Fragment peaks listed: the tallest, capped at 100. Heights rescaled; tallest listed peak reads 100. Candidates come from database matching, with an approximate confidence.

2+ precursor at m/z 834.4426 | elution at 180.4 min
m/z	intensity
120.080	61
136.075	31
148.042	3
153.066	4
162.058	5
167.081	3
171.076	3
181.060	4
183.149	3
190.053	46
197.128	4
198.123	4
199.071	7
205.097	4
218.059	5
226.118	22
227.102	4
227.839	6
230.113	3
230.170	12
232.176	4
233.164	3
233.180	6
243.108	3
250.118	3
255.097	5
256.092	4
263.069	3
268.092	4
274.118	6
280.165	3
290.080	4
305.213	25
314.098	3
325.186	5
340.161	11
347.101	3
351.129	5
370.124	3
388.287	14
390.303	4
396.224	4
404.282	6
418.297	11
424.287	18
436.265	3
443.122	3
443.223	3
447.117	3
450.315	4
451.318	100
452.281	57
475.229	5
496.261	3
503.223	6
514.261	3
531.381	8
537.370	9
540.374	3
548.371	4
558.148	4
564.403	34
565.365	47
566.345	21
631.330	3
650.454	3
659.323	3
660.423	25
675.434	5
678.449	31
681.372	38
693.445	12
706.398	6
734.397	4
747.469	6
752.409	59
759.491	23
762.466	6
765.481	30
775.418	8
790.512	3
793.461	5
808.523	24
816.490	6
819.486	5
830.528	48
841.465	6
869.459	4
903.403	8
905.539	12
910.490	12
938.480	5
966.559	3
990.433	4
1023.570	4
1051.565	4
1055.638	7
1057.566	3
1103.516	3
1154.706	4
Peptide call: (tmtpro)-FILSC(triox)ADDK(tmtpro), 0.90
PTMs: a TMTpro tag on the N-terminus, trioxidation on C5 and a TMTpro tag on K9
Chemical formula: C60[13C]14H120N12[15N]4O24S
Cleavages seen: 8 of 8
Source protein: Platelet-activating factor acetylhydrolase IB subunit beta (PAFAH1B1, P43034)
Residues: 352-360
Annotated peaks: [(120.080, "imm(F)"), (305.213, "tag ion"), (424.287, "a1"), (451.318, "y1"), (452.281, "b1"), (537.370, "a2"), (565.365, "b2"), (566.345, "y2"), (650.454, "a3"), (678.449, "b3"), (681.372, "y3"), (734.397, "y4-18"), (747.469, "b4-18"), (752.409, "y4"), (765.481, "b4"), (903.403, "y5"), (990.433, "y6"), (1103.516, "y7")]

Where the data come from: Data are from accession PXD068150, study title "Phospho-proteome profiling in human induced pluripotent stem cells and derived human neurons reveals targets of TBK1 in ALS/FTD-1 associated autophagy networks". Biological source: Homo sapiens. Experimental condition: method: TMTpro 18-plex, Orbitrap HCD MS2. The peptides result from digestion with trypsin. Fragmentation mode: HCD.